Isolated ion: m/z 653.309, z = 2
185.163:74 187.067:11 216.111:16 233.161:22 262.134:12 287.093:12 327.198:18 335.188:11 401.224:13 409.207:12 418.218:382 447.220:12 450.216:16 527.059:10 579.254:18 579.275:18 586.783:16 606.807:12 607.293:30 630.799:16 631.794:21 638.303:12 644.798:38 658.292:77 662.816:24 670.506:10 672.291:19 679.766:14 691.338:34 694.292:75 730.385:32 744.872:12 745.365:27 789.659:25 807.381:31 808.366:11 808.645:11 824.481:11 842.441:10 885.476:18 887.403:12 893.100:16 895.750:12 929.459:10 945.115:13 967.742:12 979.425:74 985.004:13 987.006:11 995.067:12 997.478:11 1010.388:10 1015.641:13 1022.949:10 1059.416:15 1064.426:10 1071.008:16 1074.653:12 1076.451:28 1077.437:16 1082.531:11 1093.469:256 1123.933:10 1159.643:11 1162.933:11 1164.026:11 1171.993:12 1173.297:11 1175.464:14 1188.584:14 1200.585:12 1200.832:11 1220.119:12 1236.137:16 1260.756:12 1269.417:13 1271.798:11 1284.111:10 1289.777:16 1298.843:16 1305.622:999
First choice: VLNGDIDEDTSK
Posterior probability: 0.99
Mods: none; Elemental formula: C53H88N14O24; Theoretical neutral mass: 1304.6096 Da; Cleavages seen: 7 of 11; Protein: Zinc finger protein (CPM_1148, A0A1N5UXQ0); Location: 259-270; Protein's organism: Cuniculiplasma divulgatum; Observed mass: 1304.603 Da; Stretches of unproven order: V1-L2, G4-D5, T10-K12
Labelled peaks:
185.163,a2
327.198,b3
335.188,y3
450.216,y4
579.254,y5
644.798,precursor-NH3++
694.292,y6
807.381,y7
979.425,y9
1076.451,y10-NH3
1093.469,y10
1305.622,precursor

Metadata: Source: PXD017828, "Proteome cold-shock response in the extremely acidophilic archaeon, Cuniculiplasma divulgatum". Sample species: Cuniculiplasma divulgatum. Sample details: strain: S5 (JCM 30642T); material: cells; medium: modified DSMZ medium 88. Proteolysis was carried out with trypsin.